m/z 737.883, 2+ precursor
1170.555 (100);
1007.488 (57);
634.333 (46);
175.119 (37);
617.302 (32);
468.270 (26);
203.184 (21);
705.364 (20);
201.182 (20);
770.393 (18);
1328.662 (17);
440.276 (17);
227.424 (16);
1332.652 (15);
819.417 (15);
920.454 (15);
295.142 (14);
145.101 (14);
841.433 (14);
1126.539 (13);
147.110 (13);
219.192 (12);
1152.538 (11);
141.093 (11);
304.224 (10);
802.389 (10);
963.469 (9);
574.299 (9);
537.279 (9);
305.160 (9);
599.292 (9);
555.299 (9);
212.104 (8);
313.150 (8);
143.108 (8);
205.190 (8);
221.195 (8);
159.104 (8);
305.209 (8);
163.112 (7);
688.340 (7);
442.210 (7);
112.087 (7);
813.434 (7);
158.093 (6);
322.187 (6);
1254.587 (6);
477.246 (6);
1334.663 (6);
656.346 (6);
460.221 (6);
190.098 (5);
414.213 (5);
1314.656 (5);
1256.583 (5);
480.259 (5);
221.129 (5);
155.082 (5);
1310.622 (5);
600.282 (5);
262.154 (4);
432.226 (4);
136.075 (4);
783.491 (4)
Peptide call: (itraq8)-YSTNAPGGTFR, secure
Modified residues: an iTRAQ 8-plex tag on the N-terminus | Calculated monoisotopic mass: 1473.7519 Da | Intensity explained: 49% | Bond coverage: 9 of 10 | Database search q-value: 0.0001 | Neutral mass: 1473.751 Da | Order not shown by the fragments: G8-T9
Ion assignments: 112.087 -> imm(R-NH3); 136.075 -> imm(Y); 155.082 -> int PG; 158.093 -> y1-NH3+; 175.119 -> y1+; 212.104 -> int PGG; 305.160 -> y2-NH3+; 305.209 -> whole tag; 313.150 -> int PGGT; 322.187 -> y2+; 440.276 -> a1+; 460.221 -> int PGGTF; 468.270 -> b1+; 480.259 -> y4+; 537.279 -> y5+; 555.299 -> b2+; 617.302 -> y6-NH3+; 634.333 -> y6+; 656.346 -> b3+; 688.340 -> y7-NH3+; 705.364 -> y7+; 770.393 -> b4+; 802.389 -> y8-NH3+; 813.434 -> a5+; 819.417 -> y8+; 841.433 -> b5+; 920.454 -> y9+; 1007.488 -> y10+

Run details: Source species: Capra hircus. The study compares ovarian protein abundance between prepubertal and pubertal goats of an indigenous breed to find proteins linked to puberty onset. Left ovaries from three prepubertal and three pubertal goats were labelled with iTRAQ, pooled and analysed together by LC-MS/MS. Sample details: strain: Anhui white goat; material: ovary; itraq mix: prepubertal and pubertal ovaries. The protease here was trypsin. Data were collected on Q Exactive HF.